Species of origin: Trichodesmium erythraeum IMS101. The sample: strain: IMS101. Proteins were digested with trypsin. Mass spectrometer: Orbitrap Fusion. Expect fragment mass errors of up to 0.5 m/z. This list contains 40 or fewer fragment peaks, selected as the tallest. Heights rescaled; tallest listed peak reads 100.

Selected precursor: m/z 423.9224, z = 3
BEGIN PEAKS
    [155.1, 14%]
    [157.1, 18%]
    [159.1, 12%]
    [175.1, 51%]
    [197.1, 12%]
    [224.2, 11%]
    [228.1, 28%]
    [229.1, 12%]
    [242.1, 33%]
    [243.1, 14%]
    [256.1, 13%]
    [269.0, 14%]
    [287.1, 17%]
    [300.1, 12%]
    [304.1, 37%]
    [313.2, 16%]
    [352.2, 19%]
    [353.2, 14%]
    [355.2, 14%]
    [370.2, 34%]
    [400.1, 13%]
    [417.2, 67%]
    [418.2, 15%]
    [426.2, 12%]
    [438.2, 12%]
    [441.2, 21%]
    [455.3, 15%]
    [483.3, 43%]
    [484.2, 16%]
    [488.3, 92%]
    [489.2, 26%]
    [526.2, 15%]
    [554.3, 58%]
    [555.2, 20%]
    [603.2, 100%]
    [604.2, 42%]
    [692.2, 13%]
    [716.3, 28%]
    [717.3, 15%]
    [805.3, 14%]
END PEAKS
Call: KLQIALDALER, 99%
Modifications: none; Molecular formula: C56H100N16O17; Theoretical neutral mass: 1268.7452 Da; Matched intensity: 73%; Bonds covered: 9 of 10; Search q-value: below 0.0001; Observed mass: 1268.745 Da; Stretches of unproven order: K1-L2
Explained peaks:
mz,ion
603.2,y5
488.3,y4
417.2,y3
554.3,b5
175.1,y1
483.3,b4
604.2,y5 isotope
304.1,y2
370.2,b3
242.1,b2
716.3,y6
489.2,y4 isotope
555.2,b5 isotope
352.2,b3-H2O
157.1,y1-H2O
484.2,b4 isotope
418.2,y3 isotope
455.3,a4
717.3,y6 isotope
400.1,y3-NH3
224.2,b2-H2O